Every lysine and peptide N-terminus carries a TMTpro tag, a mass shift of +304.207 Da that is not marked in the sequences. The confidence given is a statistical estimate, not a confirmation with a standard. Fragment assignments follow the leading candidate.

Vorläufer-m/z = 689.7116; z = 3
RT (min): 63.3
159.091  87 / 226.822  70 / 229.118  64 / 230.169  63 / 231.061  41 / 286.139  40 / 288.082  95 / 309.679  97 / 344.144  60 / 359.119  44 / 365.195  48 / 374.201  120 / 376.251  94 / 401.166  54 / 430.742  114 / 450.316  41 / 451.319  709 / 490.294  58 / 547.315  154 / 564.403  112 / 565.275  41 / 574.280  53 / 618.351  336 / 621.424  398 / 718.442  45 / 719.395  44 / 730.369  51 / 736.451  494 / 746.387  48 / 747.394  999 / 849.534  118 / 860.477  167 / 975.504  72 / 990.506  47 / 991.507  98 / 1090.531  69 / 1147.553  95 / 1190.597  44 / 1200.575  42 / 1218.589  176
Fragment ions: 451.319 = y1 +K; 564.403 = y2 +I; 621.424 = y3 +G; 736.451 = y4 +N[Deamidated]; 849.534 = y5 +I; 376.251 = b1 +A; 490.294 = b2 +N; 547.315 = b3 +G; 618.351 = b4 +A; 747.394 = b5 +E; 860.477 = b6 +I; 975.504 = b7 +D; 1090.531 = b8 +D; 1147.553 = b9 +G; 1218.589 = b10 +A; 718.442 = y4-H2O; 730.369 = b5-NH3; 1200.575 = b10-H2O; 719.395 = a5; 1190.597 = a10; 229.118 = int. ID; 231.061 = int. DD; 286.139 = int. IN[Deamidated]G; 288.082 = int. DDG; 344.144 = int. IDD; 359.119 = int. DDGA; 401.166 = int. IDDG
ID: ANGAEIDDGAIN[Deamidated]GIK
Chance of being right: 0.99
Modifications: deamidation on N12
Formula: C76[13C]14H149N19[15N]4O31
Monoisotopic mass: 2066.1141 Da
Error: -0.5 ppm
Backbone bonds with an ion: 14 of 14
Residues the ladder does not order: none

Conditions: Cleaved with trypsin. These spectra were measured on Orbitrap Fusion Lumos.